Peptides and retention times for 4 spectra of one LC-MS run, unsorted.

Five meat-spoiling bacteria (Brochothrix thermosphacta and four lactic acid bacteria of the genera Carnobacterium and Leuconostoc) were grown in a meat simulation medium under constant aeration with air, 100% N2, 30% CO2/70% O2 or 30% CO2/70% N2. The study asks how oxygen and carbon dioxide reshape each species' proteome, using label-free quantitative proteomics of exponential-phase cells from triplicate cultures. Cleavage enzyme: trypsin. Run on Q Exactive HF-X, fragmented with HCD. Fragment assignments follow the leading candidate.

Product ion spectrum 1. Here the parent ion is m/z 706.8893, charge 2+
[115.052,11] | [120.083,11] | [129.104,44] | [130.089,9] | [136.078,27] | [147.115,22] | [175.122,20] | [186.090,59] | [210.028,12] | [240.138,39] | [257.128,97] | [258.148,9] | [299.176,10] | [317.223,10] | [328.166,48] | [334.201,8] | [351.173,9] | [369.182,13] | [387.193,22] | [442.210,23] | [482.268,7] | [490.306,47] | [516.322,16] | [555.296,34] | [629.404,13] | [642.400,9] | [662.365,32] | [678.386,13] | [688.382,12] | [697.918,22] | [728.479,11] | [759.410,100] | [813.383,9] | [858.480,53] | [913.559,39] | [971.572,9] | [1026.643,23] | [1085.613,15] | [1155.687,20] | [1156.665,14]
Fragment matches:
- 147.115: y1
- 759.410: y8
- 858.480: y9
- 971.572: y10
- 1085.613: y11
- 115.052: b1
- 186.090: b2
- 257.128: b3
- 328.166: b4
- 442.210: b5
- 555.296: b6
- 129.104: y1-H2O
- 130.089: y1-NH3
- 299.176: ANI internal
Peptide call: (+43.01)-AAAANIVPNTTGAAK - 0.90
Elution time: 43.2 minutes

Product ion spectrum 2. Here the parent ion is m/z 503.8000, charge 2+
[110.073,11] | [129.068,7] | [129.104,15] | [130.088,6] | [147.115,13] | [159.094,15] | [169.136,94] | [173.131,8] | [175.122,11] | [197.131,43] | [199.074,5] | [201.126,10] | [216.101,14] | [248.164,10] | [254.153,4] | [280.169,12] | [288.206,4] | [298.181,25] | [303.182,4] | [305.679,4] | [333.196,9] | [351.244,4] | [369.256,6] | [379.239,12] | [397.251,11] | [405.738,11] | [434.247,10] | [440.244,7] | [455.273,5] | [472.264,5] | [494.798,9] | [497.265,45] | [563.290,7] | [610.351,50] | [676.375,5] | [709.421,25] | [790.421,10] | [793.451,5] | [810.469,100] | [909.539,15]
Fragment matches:
- 175.122: y1
- 303.182: y2
- 440.244: y3
- 497.265: y4
- 610.351: y5
- 305.679: y5++
- 709.421: y6
- 810.469: y7
- 405.738: y7++
- 909.539: y8
- 455.273: y8++
- 197.131: b2
- 298.181: b3
- 397.251: b4
- 280.169: b3-H2O
- 379.239: b4-H2O
- 169.136: a2
- 369.256: a4
- 494.798: precursor-H2O++
- 173.131: VT-CO internal
- 201.126: VT internal
- 110.073: H immonium
Peptide call: PVTVIGHQR - 0.99
Elution time: 36.3 minutes

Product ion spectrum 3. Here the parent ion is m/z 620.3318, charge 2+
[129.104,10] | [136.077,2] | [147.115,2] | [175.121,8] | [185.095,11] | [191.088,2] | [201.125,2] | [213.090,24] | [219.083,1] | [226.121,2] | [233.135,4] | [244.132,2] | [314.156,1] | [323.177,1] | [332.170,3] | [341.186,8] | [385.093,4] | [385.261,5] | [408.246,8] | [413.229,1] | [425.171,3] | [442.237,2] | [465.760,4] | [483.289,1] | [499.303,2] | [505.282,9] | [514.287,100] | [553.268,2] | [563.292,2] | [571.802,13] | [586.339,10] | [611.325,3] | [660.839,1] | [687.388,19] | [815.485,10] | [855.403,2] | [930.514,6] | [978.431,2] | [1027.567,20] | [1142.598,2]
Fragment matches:
- 175.121: y1
- 385.261: y3
- 499.303: y4
- 586.339: y5
- 687.388: y6
- 815.485: y7
- 408.246: y7++
- 930.514: y8
- 465.760: y8++
- 1027.567: y9
- 514.287: y9++
- 1142.598: y10
- 571.802: y10++
- 213.090: b2
- 425.171: b4
- 553.268: b5
- 855.403: b8
- 505.282: y9-H2O++
- 563.292: y10-NH3++
- 185.095: a2
- 611.325: precursor-H2O++
- 244.132: DK internal
- 341.186: PDK internal
- 442.237: PDKT internal
Peptide call: PDPDKTSNPIR - 0.99
Elution time: 33.0 minutes

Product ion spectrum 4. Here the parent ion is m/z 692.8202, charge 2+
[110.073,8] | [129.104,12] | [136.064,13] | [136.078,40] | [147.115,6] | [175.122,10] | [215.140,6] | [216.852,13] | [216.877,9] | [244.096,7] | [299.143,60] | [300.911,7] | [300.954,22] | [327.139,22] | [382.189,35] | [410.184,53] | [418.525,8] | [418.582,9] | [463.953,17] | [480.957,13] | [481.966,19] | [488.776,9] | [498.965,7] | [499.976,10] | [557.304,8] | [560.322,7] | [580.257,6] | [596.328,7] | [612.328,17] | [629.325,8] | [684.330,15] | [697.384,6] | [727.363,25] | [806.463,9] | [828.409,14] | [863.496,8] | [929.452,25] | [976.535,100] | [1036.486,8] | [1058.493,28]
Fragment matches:
- 175.122: y1
- 612.328: y5
- 727.363: y6
- 828.409: y7
- 929.452: y8
- 1058.493: y9
- 327.139: b2
- 299.143: a2
- 110.073: H immonium
- 136.078: Y immonium
Peptide call: YYETTN(+0.98)SNVHR - 0.95
Elution time: 25.6 minutes